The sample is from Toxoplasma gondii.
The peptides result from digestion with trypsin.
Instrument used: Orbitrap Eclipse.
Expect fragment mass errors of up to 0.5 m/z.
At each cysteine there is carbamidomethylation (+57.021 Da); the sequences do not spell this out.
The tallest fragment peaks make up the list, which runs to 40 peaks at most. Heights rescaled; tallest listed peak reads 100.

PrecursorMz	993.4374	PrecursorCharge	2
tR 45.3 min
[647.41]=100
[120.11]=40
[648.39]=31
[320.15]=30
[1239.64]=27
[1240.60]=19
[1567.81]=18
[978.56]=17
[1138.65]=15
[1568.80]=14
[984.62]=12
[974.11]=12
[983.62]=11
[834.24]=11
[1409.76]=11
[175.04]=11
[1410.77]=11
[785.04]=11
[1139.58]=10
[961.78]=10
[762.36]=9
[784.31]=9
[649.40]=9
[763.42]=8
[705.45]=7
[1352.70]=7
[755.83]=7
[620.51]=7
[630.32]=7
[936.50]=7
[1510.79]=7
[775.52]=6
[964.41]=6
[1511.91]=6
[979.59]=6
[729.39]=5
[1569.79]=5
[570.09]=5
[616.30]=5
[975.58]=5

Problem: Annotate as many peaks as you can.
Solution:
120.11,imm. F
175.04,y1
320.15,b3
570.09,y9(2+)
616.30,b7-18
620.51,y10(2+)
630.32,y5-17
647.41,y5
648.39,y5 iso1
705.45,y12(2+)
729.39,b8-18
755.83,y13(2+)
762.36,y6
775.52,y14-18(2+)
784.31,y14(2+)
834.24,y15(2+)
978.56,y8
979.59,y8 iso1
984.62,precursor-18(2+)
1138.65,y9
1139.58,y9 iso1
1239.64,y10
1240.60,y10 iso1
1352.70,y11
1409.76,y12
1410.77,y12 iso1
1510.79,y13
1511.91,y13 iso1
1567.81,y14
1568.80,y14 iso1

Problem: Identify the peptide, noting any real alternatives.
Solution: DGFVGTGLTCSEDPCSKR (confidence 0.99)